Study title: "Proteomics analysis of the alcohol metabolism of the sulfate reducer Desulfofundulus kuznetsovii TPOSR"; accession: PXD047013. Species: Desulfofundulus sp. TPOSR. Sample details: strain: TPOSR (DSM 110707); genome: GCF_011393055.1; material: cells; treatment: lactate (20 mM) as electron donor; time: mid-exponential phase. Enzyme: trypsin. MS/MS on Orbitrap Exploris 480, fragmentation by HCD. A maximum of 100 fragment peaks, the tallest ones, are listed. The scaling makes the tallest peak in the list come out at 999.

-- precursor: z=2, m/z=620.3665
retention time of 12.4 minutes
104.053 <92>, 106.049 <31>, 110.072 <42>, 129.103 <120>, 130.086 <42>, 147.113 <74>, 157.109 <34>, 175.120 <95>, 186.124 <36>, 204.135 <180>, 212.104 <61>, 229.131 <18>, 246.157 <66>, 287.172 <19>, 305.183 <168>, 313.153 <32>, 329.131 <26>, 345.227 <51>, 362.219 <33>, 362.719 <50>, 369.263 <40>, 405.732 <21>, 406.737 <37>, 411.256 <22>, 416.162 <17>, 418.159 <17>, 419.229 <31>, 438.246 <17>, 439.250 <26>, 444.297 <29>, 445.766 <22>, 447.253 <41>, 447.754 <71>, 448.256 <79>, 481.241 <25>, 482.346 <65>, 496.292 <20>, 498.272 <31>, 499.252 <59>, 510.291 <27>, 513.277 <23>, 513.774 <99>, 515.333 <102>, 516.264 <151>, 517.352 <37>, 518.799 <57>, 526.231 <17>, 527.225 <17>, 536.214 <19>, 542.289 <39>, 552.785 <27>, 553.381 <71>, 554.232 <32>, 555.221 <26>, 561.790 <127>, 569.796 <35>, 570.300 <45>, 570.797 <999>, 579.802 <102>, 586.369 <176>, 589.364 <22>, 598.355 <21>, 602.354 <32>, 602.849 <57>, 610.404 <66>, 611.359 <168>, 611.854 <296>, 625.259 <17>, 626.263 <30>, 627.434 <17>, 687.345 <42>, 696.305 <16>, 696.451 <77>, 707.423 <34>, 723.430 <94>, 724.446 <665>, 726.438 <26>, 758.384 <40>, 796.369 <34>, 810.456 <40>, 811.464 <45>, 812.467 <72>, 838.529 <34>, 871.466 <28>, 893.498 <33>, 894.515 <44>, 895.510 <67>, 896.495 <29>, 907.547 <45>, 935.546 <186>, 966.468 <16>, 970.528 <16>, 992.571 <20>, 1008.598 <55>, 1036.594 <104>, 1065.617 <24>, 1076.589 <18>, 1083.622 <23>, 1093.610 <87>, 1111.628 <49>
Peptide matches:
* RIVLAGNPNTGK (confidence 0.99)
Calculated mass: 1238.7095 Da; Intensity explained: 44%; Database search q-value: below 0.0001
Peak assignments:
m/z 147.113: y1 +K
m/z 204.135: y2 +G
m/z 305.183: y3 +T
m/z 419.229: y4 +N
m/z 687.345: y7 +GNP
m/z 758.384: y8 +A
m/z 871.466: y9 +L
m/z 970.528: y10 +V
m/z 1083.622: y11 +I
m/z 369.263: b3 +RIV
m/z 482.346: b4 +L
m/z 553.381: b5 +A
m/z 610.404: b6 +G
m/z 724.446: b7 +N
m/z 411.256: b8++ +P
m/z 935.546: b9 +N
m/z 1036.594: b10 +T
m/z 518.799: b10++
m/z 1093.610: b11 +G
m/z 129.103: y1-H2O
m/z 130.086: y1-NH3
m/z 186.124: y2-H2O
m/z 287.172: y3-H2O
m/z 498.272: y5-H2O
m/z 499.252: y5-NH3
m/z 1065.617: y11-H2O
m/z 707.423: b7-NH3
m/z 510.291: b10-NH3++
m/z 1076.589: b11-NH3
m/z 696.451: a7
m/z 907.547: a9
m/z 1008.598: a10
m/z 611.359: parent-H2O++
m/z 611.854: parent-NH3++
m/z 313.153: int. PNT